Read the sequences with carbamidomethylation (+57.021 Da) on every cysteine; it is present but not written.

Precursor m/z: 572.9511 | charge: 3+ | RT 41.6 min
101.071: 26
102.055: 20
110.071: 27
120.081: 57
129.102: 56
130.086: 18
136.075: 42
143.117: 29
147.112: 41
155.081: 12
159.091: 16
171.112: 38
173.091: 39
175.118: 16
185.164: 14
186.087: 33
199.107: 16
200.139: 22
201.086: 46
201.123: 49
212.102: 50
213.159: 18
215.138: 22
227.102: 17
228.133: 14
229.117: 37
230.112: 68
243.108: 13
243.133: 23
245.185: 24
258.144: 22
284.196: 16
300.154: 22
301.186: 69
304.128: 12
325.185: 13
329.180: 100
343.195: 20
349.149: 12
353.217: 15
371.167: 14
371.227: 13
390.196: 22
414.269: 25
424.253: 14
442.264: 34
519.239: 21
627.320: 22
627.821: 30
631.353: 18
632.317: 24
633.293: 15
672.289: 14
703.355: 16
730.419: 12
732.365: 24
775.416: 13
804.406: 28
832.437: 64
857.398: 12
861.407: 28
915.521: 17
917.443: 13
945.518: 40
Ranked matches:
- NQQVDSLQTAIENEK (prob. 0.90)
Theoretical neutral mass: 1715.8326 Da; Mass error: -0.7 ppm; Matched intensity: 19%; Bond coverage: 9 of 14; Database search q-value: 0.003; Observed mass: 1715.831 Da; Order not fixed by the main ion series: N1-Q2, V4-S6, L7-Q8, N13-E14
Explained peaks: imm(Q) at 101.07 | imm(E) at 102.06 | y1-18 at 129.10 | y1-17 at 130.09 | y1 at 147.11 | b2 at 243.11 | y2-18 at 258.14 | b3 at 371.17 | y3 at 390.20 | y4 at 519.24 | y5 at 632.32 | b6 at 672.29 | y6 at 703.36 | y7 at 804.41

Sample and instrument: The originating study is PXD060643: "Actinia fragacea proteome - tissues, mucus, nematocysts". The sample material stems from Actinia fragacea. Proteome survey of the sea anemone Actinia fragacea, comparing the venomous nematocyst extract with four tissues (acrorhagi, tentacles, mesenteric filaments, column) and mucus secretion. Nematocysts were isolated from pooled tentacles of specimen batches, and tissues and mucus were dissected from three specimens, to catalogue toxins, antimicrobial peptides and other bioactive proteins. Conditions of this sample: extract: SDT buffer protein extract, trypsin digest. The proteins had been digested by trypsin. Spectra from Q Exactive HF.